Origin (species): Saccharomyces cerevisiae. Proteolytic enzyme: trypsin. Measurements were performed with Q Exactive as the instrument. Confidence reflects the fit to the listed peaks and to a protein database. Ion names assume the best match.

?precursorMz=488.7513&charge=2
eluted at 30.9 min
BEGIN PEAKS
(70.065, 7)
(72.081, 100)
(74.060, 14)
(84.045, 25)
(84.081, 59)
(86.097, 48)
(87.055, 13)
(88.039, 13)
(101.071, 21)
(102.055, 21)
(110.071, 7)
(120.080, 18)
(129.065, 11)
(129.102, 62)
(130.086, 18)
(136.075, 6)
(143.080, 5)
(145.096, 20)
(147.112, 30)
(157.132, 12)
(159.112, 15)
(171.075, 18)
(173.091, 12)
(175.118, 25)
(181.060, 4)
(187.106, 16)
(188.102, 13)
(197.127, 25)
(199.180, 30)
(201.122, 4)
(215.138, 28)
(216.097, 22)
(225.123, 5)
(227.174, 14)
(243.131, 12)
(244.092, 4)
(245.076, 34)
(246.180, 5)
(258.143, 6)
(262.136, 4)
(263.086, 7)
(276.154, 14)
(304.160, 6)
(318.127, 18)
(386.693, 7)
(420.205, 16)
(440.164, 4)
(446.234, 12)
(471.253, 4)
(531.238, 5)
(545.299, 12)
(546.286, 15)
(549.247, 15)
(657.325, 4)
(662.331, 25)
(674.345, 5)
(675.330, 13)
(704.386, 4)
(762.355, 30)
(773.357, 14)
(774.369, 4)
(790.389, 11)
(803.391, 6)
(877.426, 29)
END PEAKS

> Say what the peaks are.
72.08 imm. V; 84.05 imm. E-H2O; 84.08 imm. K-NH3; 86.10 imm. L/I; 88.04 imm. D; 101.07 imm. Q; 102.06 imm. E; 129.10 y1-H2O; 130.09 y1-NH3; 147.11 y1; 159.11 a2; 187.11 b2; 262.14 y2; 386.69 y7-H2O++; 420.21 y4; 531.24 y5-H2O; 549.25 y5; 662.33 y6; 773.36 y7-NH3; 790.39 y7; 877.43 y8

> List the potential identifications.
1. VSQLESADK | 0.99

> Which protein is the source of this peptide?
RNases MRP/P 32.9 kDa subunit (POP4, P38336), residues 63 to 71.

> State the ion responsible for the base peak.
The peak at m/z 72.081 is assigned to imm. V, which represents the immonium ion of valine.